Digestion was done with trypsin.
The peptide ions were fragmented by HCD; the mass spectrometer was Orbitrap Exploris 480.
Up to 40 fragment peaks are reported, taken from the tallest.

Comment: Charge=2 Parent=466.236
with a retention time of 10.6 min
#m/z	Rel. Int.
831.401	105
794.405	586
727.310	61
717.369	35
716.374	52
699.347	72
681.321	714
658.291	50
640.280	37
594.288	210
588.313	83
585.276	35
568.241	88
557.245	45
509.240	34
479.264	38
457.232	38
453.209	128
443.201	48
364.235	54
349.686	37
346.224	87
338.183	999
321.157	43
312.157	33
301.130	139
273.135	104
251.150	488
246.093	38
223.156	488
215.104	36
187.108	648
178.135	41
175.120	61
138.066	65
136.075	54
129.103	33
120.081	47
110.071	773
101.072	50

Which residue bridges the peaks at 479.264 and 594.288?
The step is 115.024; aspartate (D) has residue mass 115.027 and matches it.

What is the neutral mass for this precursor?
Taking the proton mass 1.00728 off the m/z and then multiplying by 2 gives 930.457 Da.

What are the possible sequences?
HLIDDYR
Assignment confidence: confident, 99%
Runners-up: none

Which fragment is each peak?
y(1) at 175.12, y(2) at 338.18, y(3) at 453.21, y(4) at 568.24, y(5) at 681.32, y(6) at 794.41, b(2) at 251.15, b(3) at 364.24, b(4) at 479.26, b(5) at 594.29, y(2)-NH3 at 321.16, b(3)-H2O at 346.22, a(2) at 223.16, precursor-H2O++ at 457.23, imm. H at 110.07, imm. Y at 136.08

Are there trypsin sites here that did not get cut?
Missed sites: 0.